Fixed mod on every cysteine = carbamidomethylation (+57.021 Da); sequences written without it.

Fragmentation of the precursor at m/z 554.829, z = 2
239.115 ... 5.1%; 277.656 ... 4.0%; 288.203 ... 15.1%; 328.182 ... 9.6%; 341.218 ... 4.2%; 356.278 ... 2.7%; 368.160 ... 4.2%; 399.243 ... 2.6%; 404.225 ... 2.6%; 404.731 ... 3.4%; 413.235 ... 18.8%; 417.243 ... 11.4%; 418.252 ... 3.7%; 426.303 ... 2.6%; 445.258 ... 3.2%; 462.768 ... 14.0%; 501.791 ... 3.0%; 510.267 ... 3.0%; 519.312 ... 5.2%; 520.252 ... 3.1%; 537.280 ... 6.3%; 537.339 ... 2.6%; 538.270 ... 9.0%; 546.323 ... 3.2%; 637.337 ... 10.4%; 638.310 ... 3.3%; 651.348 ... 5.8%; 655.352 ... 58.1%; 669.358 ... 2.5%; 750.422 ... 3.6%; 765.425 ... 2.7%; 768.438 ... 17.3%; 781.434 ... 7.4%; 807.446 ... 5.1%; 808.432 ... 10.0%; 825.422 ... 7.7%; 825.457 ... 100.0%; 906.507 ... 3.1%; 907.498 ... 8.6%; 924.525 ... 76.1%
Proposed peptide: ALVGLTHELR (confidence 99%)
Mods: none
Molecular formula: C49H85N15O14
Calculated monoisotopic mass: 1107.6400 Da
Backbone bonds with an ion: 7 of 9
Precursor neutral mass: 1107.643 Da
Fragment assignments:
239.115 ... 5.1% [int. TH]; 277.656 ... 4.0% [none]; 288.203 ... 15.1% [y2]; 328.182 ... 9.6% [y5(2+)]; 341.218 ... 4.2% [b4]; 356.278 ... 2.7% [none]; 368.160 ... 4.2% [none]; 399.243 ... 2.6% [y3-H2O]; 404.225 ... 2.6% [y7-H2O(2+)]; 404.731 ... 3.4% [none]; 413.235 ... 18.8% [y7(2+)]; 417.243 ... 11.4% [y3]; 418.252 ... 3.7% [none]; 426.303 ... 2.6% [none]; 445.258 ... 3.2% [none]; 462.768 ... 14.0% [y8(2+)]; 501.791 ... 3.0% [none]; 510.267 ... 3.0% [none]; 519.312 ... 5.2% [y9(2+)]; 520.252 ... 3.1% [none]; 537.280 ... 6.3% [y4-NH3]; 537.339 ... 2.6% [b6-H2O]; 538.270 ... 9.0% [none]; 546.323 ... 3.2% [parent-NH3(2+)]; 637.337 ... 10.4% [y5-H2O]; 638.310 ... 3.3% [none]; 651.348 ... 5.8% [none]; 655.352 ... 58.1% [y5]; 669.358 ... 2.5% [none]; 750.422 ... 3.6% [y6-H2O]; 765.425 ... 2.7% [none]; 768.438 ... 17.3% [y6]; 781.434 ... 7.4% [none]; 807.446 ... 5.1% [y7-H2O]; 808.432 ... 10.0% [y7-NH3]; 825.422 ... 7.7% [none]; 825.457 ... 100.0% [y7]; 906.507 ... 3.1% [y8-H2O]; 907.498 ... 8.6% [y8-NH3]; 924.525 ... 76.1% [y8]

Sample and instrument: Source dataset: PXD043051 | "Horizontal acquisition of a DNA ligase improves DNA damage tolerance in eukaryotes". Sample source (organism): Adineta vaga. Sample conditions: material: whole animal soluble protein extract. The protease here was trypsin. The instrument used was timsTOF Pro.